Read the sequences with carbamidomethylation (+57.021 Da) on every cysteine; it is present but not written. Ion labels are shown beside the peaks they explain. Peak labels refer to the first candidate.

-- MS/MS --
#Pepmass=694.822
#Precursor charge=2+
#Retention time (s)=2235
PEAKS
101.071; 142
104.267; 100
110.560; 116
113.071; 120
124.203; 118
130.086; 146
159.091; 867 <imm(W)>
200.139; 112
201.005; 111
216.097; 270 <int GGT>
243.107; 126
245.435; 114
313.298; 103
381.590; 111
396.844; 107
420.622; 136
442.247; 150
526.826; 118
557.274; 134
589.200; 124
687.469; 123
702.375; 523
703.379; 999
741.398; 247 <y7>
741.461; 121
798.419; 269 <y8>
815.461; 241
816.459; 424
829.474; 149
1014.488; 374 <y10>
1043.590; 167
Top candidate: GMWSEGGGTHTIR
Est. probability: 90%
Molecular formula: C58H89N19O19S
Monoisotopic mass: 1387.6303 Da
Explained intensity: 29%
Precursor neutral mass: 1387.629 Da
Order not shown by the fragments: G1-W3, S4-E5, G7-R13

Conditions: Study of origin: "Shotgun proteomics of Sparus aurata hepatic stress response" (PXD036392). The sample was taken from Sparus aurata. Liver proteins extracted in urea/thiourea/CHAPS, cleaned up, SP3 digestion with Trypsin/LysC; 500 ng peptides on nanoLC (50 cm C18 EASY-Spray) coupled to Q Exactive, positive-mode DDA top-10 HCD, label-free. Sample details: material: liver; trial: overcrowding; time: 54 days. The enzyme used for digestion was trypsin. Instrument | Q Exactive.